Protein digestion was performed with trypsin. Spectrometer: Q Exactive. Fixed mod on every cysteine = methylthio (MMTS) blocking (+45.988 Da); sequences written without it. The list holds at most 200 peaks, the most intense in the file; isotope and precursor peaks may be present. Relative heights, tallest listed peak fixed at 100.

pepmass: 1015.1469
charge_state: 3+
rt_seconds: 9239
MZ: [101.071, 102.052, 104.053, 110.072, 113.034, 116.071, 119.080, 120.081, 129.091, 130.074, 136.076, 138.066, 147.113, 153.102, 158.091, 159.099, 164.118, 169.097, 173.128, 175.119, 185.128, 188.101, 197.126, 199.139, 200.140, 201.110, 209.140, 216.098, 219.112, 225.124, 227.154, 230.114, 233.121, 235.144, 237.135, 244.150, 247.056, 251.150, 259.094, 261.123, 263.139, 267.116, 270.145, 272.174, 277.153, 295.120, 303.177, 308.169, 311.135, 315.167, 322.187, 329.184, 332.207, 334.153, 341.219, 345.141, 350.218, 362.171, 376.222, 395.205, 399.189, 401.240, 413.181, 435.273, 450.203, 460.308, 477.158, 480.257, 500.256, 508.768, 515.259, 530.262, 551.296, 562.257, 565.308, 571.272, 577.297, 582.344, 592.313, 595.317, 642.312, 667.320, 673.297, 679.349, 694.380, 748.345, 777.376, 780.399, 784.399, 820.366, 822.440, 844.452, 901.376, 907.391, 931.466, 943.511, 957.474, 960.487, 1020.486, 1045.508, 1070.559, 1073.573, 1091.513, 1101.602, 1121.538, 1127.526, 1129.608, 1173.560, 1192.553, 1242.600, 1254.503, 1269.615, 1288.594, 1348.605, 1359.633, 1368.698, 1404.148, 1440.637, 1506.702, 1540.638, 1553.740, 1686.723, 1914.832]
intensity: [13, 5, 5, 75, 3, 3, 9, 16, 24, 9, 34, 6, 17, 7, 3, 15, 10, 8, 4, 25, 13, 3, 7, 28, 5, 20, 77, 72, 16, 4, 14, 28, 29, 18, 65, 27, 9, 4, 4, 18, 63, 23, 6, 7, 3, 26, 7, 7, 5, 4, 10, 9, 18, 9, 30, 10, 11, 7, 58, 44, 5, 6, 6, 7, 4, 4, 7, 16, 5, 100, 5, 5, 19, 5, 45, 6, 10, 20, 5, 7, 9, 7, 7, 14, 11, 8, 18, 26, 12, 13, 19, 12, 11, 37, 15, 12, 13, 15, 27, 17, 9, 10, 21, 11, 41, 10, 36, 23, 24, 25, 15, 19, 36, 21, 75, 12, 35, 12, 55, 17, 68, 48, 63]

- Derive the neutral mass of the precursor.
  It comes to 3042.419 Da, via (m/z − 1.00728) × 3.

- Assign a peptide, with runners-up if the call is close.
  HVISTGVQHGIPMPCFTTALSFYDGYR
Estimated confidence: 99%

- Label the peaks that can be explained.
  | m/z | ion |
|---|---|
| 101.071 | immonium Q |
| 104.053 | immonium M |
| 110.072 | immonium H |
| 120.081 | immonium F |
| 136.076 | immonium Y |
| 158.091 | y1-NH3 |
| 175.119 | y1 |
| 209.140 | a2 |
| 237.135 | b2 |
| 308.169 | HGI internal |
| 332.207 | b3-H2O |
| 350.218 | b3 |
| 395.205 | y3 |
| 401.240 | VIST internal |
| 480.257 | b9²⁺ |
| 500.256 | b10-NH3²⁺ |
| 508.768 | b10²⁺ |
| 565.308 | b11²⁺ |
| 577.297 | b6-H2O |
| 595.317 | b6 |
| 673.297 | y5 |
| 679.349 | b13²⁺ |
| 694.380 | b7 |
| 820.366 | y6 |
| 822.440 | b8 |
| 907.391 | y7 |
| 1020.486 | y8 |
| 1091.513 | y9 |
| 1129.608 | b11 |
| 1192.553 | y10 |
| 1404.148 | y25²⁺ |
| 1686.723 | y14 |
| 1914.832 | y16 |

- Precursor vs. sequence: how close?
  Theoretical m/z = 1015.1470, thus error = -0.1 ppm.

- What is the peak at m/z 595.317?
  The signal at m/z 595.317 corresponds to b6, namely the first 6 residues (HVISTG), charge 1+.